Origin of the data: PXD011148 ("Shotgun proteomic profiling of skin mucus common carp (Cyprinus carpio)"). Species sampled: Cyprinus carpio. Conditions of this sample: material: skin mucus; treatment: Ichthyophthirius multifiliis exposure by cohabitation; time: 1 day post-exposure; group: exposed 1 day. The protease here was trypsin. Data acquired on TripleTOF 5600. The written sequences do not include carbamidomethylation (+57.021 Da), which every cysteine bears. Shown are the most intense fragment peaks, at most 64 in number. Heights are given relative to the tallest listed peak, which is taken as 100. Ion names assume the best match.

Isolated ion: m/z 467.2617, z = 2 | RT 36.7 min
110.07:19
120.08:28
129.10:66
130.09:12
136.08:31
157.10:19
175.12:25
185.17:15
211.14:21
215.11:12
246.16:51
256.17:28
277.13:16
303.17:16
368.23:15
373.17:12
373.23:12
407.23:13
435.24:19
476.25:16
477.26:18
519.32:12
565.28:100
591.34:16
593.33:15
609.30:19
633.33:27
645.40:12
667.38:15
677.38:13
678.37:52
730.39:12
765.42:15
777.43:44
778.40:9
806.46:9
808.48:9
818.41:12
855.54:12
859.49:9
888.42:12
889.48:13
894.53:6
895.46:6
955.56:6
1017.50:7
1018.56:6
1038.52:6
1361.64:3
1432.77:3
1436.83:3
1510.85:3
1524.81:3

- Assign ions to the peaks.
  y5 565.28; a2 129.10; y6 678.37; y2 246.16; y7 777.43; imm. F 120.08; b3 256.17; y1 175.12; b2 157.10

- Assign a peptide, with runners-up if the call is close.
  GVVIGFDAR [99%]